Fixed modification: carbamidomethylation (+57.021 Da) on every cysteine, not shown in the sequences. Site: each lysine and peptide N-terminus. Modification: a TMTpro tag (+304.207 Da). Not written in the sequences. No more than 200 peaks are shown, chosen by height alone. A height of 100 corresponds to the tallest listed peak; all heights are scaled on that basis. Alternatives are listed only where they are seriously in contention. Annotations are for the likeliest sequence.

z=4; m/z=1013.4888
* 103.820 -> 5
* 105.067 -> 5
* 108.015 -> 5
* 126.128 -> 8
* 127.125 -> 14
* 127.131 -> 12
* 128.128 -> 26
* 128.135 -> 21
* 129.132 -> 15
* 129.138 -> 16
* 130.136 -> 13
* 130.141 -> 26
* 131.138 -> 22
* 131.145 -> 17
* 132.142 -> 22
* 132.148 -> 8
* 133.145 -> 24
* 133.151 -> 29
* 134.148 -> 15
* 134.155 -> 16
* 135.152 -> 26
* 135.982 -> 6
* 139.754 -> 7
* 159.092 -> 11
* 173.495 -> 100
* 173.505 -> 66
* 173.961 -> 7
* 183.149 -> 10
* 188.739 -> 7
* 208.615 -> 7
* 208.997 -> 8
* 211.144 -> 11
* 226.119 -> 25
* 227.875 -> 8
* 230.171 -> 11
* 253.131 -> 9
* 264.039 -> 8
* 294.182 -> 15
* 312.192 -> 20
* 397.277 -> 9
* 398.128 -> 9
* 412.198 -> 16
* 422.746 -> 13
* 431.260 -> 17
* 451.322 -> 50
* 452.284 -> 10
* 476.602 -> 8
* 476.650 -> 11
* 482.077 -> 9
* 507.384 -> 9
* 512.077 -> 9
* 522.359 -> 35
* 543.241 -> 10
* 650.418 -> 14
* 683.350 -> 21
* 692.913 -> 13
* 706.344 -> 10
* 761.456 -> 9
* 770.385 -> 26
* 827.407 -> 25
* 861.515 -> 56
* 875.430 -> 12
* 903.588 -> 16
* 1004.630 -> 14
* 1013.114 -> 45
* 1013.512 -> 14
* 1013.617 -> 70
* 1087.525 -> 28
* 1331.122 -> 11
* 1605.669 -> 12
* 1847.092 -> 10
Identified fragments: 861.515 y5, 451.322 y1, 522.359 y2, 133.151 reporter, 1087.525 b7, 128.128 reporter, 130.141 reporter, 770.385 b4, 135.152 reporter, 827.407 b5, 133.145 reporter, 131.138 reporter, 132.142 reporter, 683.350 b3, 128.135 reporter, 312.192 int(PIT), 431.260 y5++, 131.145 reporter, 129.138 reporter, 412.198 int(PQW), 134.155 reporter, 294.182 int(PIT-H2O), 129.132 reporter, 134.148 reporter, 127.125 reporter, 650.418 y3, 130.136 reporter, 422.746 y5-NH3++, 127.131 reporter, 1605.669 b12, 159.092 immonium W, 452.284 b1, 543.241 int(PQWM), 126.128 reporter, 132.148 reporter
Shortlist:
1. FCASGPYGGEDCPQWMVPITISTSEDPNQAK (90%)
PTMs: only the fixed ones | Molecular formula: C164[13C]14H270N40[15N]4O57S3 | Theoretical neutral mass: 4049.9095 Da | Mass error: +4.1 ppm | Intensity explained: 55% | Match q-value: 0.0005 | Protein: Puromycin-sensitive aminopeptidase (Npepps, Q11011) | Residues: 527-557 | Order taken from the database: C2-A3, P6-Y7, G8-C12, P13-D26, P27-N28

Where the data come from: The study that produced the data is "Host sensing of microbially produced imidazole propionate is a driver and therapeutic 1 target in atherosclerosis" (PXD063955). The material is from Mus musculus. The digest was prepared with trypsin. Spectra were recorded on Orbitrap Fusion using HCD fragmentation.